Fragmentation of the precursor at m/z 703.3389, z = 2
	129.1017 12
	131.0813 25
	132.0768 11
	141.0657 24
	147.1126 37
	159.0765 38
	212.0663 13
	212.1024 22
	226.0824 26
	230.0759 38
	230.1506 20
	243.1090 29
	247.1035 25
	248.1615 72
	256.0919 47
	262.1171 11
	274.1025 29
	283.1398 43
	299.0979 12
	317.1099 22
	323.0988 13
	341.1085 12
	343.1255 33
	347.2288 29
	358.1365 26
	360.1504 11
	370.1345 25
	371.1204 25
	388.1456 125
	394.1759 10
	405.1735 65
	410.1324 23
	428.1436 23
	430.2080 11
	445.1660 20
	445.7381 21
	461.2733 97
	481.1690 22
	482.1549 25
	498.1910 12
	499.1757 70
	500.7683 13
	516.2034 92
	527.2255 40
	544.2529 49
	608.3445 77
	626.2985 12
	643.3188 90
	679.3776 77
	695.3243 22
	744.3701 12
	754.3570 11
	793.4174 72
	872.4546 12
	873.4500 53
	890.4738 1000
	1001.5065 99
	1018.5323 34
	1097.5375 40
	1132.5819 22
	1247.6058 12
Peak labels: y1 at 147.11; y2 at 248.16; y3 at 347.23; y4 at 461.27; y5 at 608.34; y6 at 679.38; y7 at 793.42; y8 at 890.47; y8^2+ at 445.74; y9 at 1018.53; y10 at 1132.58; y11 at 1247.61; b2 at 159.08; b3 at 274.10; b4 at 388.15; b5 at 516.20; y1-H2O at 129.10; y2-H2O at 230.15; y8-H2O at 872.45; y8-NH3 at 873.45; y9-NH3 at 1001.51; y9-H2O^2+ at 500.77; b2-H2O at 141.07; b3-H2O at 256.09; b4-H2O at 370.13; b4-NH3 at 371.12; b5-H2O at 498.19; b5-NH3 at 499.18; a2 at 131.08; a4 at 360.15; int PN at 212.10; int DN at 230.08; int NQ at 243.11; int FN at 262.12; int PNA at 283.14; int SDN-H2O at 299.10; int SDN at 317.11; int DNQ at 358.14; int PNAF at 430.21; int SDNQ at 445.17; int PNAFN at 544.25; int PNAFNV at 643.32
Top candidate: ASDNQPNAFNVTK
Estimated probability: 99%
Elemental formula: C59H92N18O22 | Monoisotopic mass: 1404.6634 Da | Error: -0.1 ppm | Bond coverage: 11 of 12 | From protein: Uncharacterized protein LOC113508942 isoform X1 (LOC113508942, A0A7E5X5Q3) | Residues: 336-348 | Organism: Trichoplusia ni | Precursor neutral mass: 1404.663 Da | Order not fixed by the main ion series: A1-S2

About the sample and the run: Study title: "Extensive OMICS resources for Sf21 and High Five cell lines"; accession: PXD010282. The study covers Spodoptera frugiperda and Trichoplusia ni. Conditions of this sample: strain: High Five; material: cells; extract: tryptic peptides, high pH reversed-phase prefractionated; method: MaxQuant Andromeda peak list, HCD FTMS. The digesting enzyme was trypsin. Fragments with a clear isotope pattern were recalculated as singly charged ions.